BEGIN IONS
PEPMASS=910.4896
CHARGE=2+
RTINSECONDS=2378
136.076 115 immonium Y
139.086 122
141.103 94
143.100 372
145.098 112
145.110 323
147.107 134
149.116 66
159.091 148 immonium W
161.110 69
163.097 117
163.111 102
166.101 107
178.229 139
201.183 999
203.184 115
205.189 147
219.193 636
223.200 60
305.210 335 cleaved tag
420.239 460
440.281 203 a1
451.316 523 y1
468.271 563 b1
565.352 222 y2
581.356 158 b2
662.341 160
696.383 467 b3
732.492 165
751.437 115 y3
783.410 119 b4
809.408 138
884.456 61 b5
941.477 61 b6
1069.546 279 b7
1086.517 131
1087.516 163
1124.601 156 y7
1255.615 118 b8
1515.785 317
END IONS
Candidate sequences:
1. [iTRAQ8plex]-YLDSTGQWNK[iTRAQ8plex] (0.99)
Bonds covered: 9 of 9
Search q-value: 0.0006

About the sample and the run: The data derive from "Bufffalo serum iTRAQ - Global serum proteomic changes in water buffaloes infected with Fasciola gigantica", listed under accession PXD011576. The sample derives from Bos taurus. Sample details: material: serum; extract: abundant protein depletion (ProteoMiner), tryptic peptides. Proteolytic enzyme: trypsin. Instrument used: LTQ Orbitrap. Fragmentation used: HCD.